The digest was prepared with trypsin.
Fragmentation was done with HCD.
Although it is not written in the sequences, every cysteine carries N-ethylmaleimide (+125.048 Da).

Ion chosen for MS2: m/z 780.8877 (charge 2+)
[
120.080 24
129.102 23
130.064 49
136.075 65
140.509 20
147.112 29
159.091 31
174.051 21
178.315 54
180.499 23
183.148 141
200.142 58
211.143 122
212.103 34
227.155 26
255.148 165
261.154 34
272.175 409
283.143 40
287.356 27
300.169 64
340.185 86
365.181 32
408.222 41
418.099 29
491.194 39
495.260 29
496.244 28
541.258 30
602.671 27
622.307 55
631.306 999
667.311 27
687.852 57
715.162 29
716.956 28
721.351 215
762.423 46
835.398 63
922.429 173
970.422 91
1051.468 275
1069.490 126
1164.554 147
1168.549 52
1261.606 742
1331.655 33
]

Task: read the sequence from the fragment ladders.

Precursor: m/z 780.8877; charge: 2+; neutral mass: 1559.761 Da.

For the y series, read from the C-terminus and start from water plus a proton (19.018):
y1 147.112: +128.094 = K
y2 261.154: +114.042 = N
y3 408.222: +147.068 = F
y4 495.260: +87.038 = S
y6 721.351: +226.091 = possibly E + P
y7 835.398: +114.047 = N
y8 922.429: +87.031 = S
y9 1051.468: +129.039 = E
y10 1164.554: +113.086 = L/I
y11 1261.606: +97.052 = P
Between the last y ion and the whole peptide (MH+): 299.16 = possibly L/I + W

Partial sequence: <gap 299.16>PLESN<gap 226.091>SFNK. Any L could be I.

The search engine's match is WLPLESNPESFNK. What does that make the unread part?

The gap of 299.16 is WL, calculated 299.163.
The gap of 226.091 is PE, calculated 226.095.
Total: 1559.762 Da calculated, 1559.761 Da from the precursor.

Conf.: 0.99
Interpreted peaks: y1 = 147.112; y2 = 261.154; y3 = 408.222; y4 = 495.260; y6 = 721.351; y7 = 835.398; y8 = 922.429; y9 = 1051.468; y10 = 1164.554; y11 = 1261.606; y11^2 = 631.306; y12^2 = 687.852; b2 = 300.169; y1-H2O = 129.102; y11-H2O^2 = 622.307; a2 = 272.175; LP-CO internal = 183.148; LP internal = 211.143; NP internal = 212.103; PLE internal = 340.185; PLESN internal = 541.258; immonium F = 120.080; immonium W = 159.091